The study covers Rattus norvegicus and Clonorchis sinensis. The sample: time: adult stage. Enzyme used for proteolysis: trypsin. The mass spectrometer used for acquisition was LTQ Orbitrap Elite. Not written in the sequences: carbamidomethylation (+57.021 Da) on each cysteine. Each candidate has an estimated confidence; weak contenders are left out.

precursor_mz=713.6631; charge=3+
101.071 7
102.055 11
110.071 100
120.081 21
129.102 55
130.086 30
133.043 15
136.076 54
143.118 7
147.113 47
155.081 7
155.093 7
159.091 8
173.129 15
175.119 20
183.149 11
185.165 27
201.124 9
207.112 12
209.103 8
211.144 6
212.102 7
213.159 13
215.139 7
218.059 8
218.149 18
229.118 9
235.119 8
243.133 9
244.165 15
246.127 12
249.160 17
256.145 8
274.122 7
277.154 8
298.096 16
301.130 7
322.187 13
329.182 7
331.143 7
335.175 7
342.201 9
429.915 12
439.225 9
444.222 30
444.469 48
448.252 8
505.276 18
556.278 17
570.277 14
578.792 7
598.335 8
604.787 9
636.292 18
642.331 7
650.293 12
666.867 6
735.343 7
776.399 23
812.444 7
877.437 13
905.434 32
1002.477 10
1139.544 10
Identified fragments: 102.055 (immonium E); 110.071 (immonium H); 129.102 (y(1)-H2O); 130.086 (y(1)-NH3); 133.043 (immonium C(cam)); 136.076 (immonium Y); 147.113 (y(1)); 201.124 (y(2)-NH3); 218.059 (int GC); 218.149 (y(2)); 235.119 (int PH); 246.127 (int CL-CO); 249.160 (a(2)); 274.122 (int CL); 277.154 (b(2)); 298.096 (int HC); 329.182 (y(3)-H2O); 331.143 (int CLG); 570.277 (b(9) 2+); 650.293 (b(10) 2+); 735.343 (b(12) 2+); 776.399 (b(6)); 877.437 (a(7)); 905.434 (b(7)); 1139.544 (b(9))
Leading candidate: YILRDDEPHCLGCYEAK
Estimated probability: 0.99
Mass error: +5.3 ppm | Intensity explained: 53% | Bonds covered: 8 of 16 | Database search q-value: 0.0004 | Order taken from the database: Y1-I2, L3-D6, P8-H9, L11-G12, C13-E15